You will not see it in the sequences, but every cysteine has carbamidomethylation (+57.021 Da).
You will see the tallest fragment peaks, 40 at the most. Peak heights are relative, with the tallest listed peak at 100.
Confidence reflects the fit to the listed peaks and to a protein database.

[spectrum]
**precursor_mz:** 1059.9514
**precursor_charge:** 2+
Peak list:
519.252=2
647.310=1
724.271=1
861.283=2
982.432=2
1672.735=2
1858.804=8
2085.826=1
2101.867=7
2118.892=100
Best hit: MEWNYDAQVNAQQWADK, carrying a sodium ion in place of a proton (+21.982 Da) at an undetermined site
Probability: 40%
Peak identities: 519.252 = y4+ | 647.310 = y5+ | 724.271 = b5+ | 861.283 = b6+ | 1672.735 = y14+ | 1858.804 = y15+ | 2118.892 = precursor+

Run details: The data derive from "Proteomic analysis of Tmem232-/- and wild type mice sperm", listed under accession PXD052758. Species: Mus musculus. Conditions of this sample: material: sperm from caudal epididymis; time: 8 weeks old; multiplexed genotypes: Tmem232 knockout and wild type. The peptides come from proteins digested with trypsin. Spectrometer: timsTOF Pro. Processing: isotope clusters collapsed and converted to charge 1; other peaks left as measured.